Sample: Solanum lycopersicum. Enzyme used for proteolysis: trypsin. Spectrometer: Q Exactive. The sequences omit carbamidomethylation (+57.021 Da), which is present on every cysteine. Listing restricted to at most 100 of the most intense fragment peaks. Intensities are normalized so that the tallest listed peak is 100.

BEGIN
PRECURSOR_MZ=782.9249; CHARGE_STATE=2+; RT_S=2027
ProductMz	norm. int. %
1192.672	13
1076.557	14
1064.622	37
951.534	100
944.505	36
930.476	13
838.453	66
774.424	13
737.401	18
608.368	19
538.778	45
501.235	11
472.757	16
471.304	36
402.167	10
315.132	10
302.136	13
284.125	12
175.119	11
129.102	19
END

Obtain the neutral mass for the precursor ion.
1563.835 Da, which is the difference m/z − 1.00728 multiplied by 2.

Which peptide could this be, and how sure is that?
{"VSDAQIITEHPAKR": "99%"}

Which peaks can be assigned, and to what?
175.119	y1+
471.304	y4+
608.368	y5+
737.401	y6+
838.453	y7+
951.534	y8+
1064.622	y9+
1192.672	y10+
302.136	b3+
501.235	b5+
284.125	b3-H2O+
1076.557	b10-H2O+
538.778	b10-H2O++
774.424	precursor-NH3++
315.132	int DAQ

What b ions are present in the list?
b3 and b5.

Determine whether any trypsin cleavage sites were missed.
1 in total, after K13.

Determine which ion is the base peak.
Peak at m/z 951.534, assigned y8+: the last 8 residues (ITEHPAKR), charge 1+.

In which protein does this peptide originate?
Pyrophosphate--fructose 6-phosphate 1-phosphotransferase subunit alpha (LOC101246811, A0A3Q7JDF2), residues 75 to 88.